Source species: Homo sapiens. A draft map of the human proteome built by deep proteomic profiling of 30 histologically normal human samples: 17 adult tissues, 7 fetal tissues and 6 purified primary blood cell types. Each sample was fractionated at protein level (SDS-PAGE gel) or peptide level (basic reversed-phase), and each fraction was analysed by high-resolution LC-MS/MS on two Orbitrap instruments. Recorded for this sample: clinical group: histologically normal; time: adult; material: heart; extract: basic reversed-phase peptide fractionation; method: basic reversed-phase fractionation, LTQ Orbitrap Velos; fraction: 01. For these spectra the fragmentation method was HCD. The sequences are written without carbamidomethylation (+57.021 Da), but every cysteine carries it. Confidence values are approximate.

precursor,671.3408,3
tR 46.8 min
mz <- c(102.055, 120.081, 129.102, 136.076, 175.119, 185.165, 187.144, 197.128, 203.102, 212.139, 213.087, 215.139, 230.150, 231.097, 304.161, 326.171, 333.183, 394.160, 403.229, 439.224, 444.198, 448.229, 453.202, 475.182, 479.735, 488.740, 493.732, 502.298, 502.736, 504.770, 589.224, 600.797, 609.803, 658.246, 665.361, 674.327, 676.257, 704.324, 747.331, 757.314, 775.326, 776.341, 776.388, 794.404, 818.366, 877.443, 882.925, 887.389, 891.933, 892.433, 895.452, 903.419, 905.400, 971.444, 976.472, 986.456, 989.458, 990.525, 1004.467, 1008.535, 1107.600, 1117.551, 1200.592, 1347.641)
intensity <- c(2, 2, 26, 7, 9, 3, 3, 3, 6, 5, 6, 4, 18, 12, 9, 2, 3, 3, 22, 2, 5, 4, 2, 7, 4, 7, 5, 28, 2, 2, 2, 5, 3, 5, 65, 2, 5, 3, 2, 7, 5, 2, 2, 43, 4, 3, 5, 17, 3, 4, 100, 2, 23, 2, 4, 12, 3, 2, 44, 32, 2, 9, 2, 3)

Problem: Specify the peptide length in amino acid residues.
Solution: Its length is 18 residues.

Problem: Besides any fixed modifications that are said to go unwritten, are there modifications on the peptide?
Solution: None.

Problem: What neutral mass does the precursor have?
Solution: Neutral mass: 2011.001 Da; formula: (m/z − 1.00728) × 3.

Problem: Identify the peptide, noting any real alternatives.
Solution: TKPDFDGGSVITEYVVER, high

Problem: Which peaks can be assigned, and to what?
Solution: [(102.055, "E immonium"), (120.081, "F immonium"), (136.076, "Y immonium"), (175.119, "y(1)"), (187.144, "int(IT-CO)"), (197.128, "int(IT-H2O)"), (203.102, "int(TE-CO)"), (212.139, "b(2)-H2O"), (213.087, "int(PD)"), (215.139, "int(IT)"), (230.150, "b(2)"), (231.097, "int(TE)"), (304.161, "y(2)"), (333.183, "y(5) 2+"), (394.160, "int(TEY)"), (403.229, "y(3)"), (439.224, "y(7)-H2O 2+"), (444.198, "b(9)-H2O 2+"), (448.229, "y(7) 2+"), (453.202, "b(9) 2+"), (475.182, "int(PDFD)"), (493.732, "b(10)-H2O 2+"), (502.298, "y(4)"), (502.736, "b(10) 2+"), (504.770, "y(8) 2+"), (589.224, "int(PDFDGG)"), (600.797, "b(12)-H2O 2+"), (609.803, "b(12) 2+"), (665.361, "y(5)"), (674.327, "b(13) 2+"), (704.324, "b(6)"), (776.388, "y(6)-H2O"), (794.404, "y(6)"), (818.366, "b(8)"), (877.443, "y(7)-H2O"), (882.925, "y(16)-H2O 2+"), (887.389, "b(9)-H2O"), (891.933, "y(16) 2+"), (892.433, "y(16) 2+ iso1"), (895.452, "y(7)"), (905.400, "b(9)"), (976.472, "a(10)"), (986.456, "b(10)-H2O"), (990.525, "y(8)-H2O"), (1004.467, "b(10)"), (1008.535, "y(8)"), (1107.600, "y(9)"), (1117.551, "b(11)"), (1200.592, "b(12)-H2O"), (1347.641, "b(13)")]